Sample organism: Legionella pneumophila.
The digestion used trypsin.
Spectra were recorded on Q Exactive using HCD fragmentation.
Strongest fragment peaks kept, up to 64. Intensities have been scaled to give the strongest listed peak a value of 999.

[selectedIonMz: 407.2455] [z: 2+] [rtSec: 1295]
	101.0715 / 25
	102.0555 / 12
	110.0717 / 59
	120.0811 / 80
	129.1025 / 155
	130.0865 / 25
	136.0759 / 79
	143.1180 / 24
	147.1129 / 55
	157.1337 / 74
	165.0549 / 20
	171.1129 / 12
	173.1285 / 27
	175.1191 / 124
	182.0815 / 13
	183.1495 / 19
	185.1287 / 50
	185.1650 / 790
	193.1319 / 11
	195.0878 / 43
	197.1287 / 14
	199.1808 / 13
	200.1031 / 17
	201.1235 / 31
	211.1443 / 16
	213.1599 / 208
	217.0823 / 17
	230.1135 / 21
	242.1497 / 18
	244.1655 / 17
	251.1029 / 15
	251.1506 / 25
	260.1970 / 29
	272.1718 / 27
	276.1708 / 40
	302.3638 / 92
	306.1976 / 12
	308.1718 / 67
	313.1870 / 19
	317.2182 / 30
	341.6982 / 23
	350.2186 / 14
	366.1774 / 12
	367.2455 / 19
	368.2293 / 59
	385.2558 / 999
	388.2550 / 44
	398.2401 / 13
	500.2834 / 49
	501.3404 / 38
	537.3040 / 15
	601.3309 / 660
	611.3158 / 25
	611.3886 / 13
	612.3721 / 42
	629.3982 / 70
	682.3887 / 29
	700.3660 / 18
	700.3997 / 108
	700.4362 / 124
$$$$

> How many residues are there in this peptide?
Length: 7 residues.

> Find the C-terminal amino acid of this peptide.
The residue is arginine (R).

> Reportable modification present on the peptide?
Negative.

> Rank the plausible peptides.
LVTDPLR
How sure: 0.98

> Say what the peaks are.
173.1285 internal VT-CO | 175.1191 y1 | 183.1495 internal PL-CO | 185.1650 a2 | 201.1235 internal VT | 211.1443 internal PL | 213.1599 b2 | 217.0823 internal TD | 341.6982 y6-H2O(2+) | 367.2455 y3-H2O | 368.2293 y3-NH3 | 385.2558 y3 | 398.2401 parent-H2O(2+) | 500.2834 y4 | 601.3309 y5 | 682.3887 y6-H2O | 700.3997 y6

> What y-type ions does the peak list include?
y1, y3, y4, y5 and y6.

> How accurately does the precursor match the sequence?
Error in ppm: +1.0 (calculated m/z 407.2451).

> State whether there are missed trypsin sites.
No missed sites.

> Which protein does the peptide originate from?
Type 4 coupling protein DotL (dotL, Q5ZYC6), residues 305 to 311.